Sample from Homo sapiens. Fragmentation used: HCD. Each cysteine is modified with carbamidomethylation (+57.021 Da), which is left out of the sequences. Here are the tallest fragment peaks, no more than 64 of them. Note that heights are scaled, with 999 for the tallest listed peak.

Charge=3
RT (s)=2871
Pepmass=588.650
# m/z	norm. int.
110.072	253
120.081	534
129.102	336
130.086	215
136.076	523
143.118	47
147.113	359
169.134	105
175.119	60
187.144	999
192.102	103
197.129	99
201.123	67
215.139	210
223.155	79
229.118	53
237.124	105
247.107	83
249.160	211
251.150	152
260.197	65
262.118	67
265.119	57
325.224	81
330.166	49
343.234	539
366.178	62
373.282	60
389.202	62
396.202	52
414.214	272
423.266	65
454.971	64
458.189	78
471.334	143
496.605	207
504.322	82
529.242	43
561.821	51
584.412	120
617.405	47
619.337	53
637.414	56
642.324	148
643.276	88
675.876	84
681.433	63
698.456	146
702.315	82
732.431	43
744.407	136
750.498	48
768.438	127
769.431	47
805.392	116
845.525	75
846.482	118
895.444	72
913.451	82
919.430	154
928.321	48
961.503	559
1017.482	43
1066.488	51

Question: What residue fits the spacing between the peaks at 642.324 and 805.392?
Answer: The gap comes to 163.068. The residue that fits is tyrosine (Y), residue mass 163.063.

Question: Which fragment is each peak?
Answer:
m/z 147.113: y1
m/z 343.234: y3
m/z 471.334: y4
m/z 584.412: y5
m/z 698.456: y6
m/z 845.525: y7
m/z 423.266: y7^2
m/z 561.821: y9^2
m/z 619.337: y10^2
m/z 675.876: y11^2
m/z 744.407: y12^2
m/z 496.605: y12^3
m/z 414.214: b3
m/z 642.324: b5
m/z 805.392: b6
m/z 919.430: b7
m/z 1066.488: b8
m/z 129.102: y1-H2O
m/z 130.086: y1-NH3
m/z 325.224: y3-H2O
m/z 681.433: y6-NH3
m/z 396.202: b3-H2O
m/z 249.160: a2
m/z 169.134: PV-CO internal
m/z 197.129: PV internal
m/z 201.123: LD-CO internal
m/z 223.155: LH-CO internal
m/z 229.118: LD internal
m/z 251.150: LH internal
m/z 262.118: NF internal
m/z 366.178: HLD internal
m/z 529.242: HLDY internal
m/z 110.072: H immonium
m/z 120.081: F immonium
m/z 136.076: Y immonium

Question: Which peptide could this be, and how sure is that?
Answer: YLHLDYNFNLKPVK
Certainty: 90%